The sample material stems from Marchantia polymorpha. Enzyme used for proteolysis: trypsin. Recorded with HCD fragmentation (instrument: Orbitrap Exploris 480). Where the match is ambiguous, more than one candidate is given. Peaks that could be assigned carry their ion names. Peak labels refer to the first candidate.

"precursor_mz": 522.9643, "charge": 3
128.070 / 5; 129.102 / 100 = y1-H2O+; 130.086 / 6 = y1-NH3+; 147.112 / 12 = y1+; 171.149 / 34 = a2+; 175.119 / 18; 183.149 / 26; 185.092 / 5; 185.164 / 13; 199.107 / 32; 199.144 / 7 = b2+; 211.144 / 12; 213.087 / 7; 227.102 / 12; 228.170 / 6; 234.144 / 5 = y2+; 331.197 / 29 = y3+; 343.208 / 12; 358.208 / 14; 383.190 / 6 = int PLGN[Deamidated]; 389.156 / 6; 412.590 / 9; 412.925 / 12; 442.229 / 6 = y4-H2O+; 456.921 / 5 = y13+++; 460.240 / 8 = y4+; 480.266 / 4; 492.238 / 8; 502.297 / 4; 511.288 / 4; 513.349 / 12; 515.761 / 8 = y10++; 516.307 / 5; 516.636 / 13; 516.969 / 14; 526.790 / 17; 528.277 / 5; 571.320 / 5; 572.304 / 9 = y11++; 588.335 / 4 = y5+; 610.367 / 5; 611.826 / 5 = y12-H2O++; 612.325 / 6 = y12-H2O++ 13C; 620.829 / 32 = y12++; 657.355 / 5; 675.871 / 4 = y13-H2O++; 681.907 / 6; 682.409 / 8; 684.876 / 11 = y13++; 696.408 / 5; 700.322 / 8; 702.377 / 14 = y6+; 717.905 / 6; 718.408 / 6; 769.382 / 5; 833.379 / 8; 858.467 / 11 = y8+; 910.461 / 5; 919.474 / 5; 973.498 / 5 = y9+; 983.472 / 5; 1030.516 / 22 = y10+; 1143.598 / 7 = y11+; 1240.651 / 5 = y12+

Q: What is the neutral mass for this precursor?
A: In daltons, 1565.871, from (m/z − 1.00728) × 3.

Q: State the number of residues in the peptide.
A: 15 residues long.

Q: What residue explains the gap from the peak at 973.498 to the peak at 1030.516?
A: The separation is 57.018, consistent with glycine (G) at residue mass 57.021.

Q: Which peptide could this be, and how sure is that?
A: VVKPLGN[Deamidated]GVNKEPSK, probability 98%